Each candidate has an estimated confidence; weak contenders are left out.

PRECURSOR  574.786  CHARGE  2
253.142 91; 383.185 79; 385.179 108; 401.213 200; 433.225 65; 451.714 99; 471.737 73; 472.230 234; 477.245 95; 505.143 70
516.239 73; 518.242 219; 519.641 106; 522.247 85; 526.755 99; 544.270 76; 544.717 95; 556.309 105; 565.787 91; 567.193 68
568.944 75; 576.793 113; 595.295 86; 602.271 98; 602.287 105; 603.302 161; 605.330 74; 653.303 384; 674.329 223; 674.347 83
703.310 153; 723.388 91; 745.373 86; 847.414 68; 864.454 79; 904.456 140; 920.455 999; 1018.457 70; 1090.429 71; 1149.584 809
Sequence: IDGPLHDRPE
Conf.: confident, 99%
Competing matches: nothing close
Theoretical neutral mass: 1147.5622 Da
Matched intensity: 37%
Protein: Host cell attachment protein (CCNA_02604, A0A0H3CAZ2)
Precursor neutral mass: 1147.557 Da
Specificity: one end was not made by the enzyme
Stretches of unproven order: G3-P4, P9-E10
Ions assigned: b(4) (383.185); y(3) (401.213); y(4) (516.239); y(9)²⁺ (518.242); parent-H2O²⁺ (565.787); y(5) (653.303); b(8) (904.456); y(8) (920.455); y(9)-NH3 (1018.457)

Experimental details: Sample: Caulobacter vibrioides NA1000. The sample: strain: NA1000; medium: PYE. The sample was digested using trypsin. Mass spectrometer used: timsTOF Pro.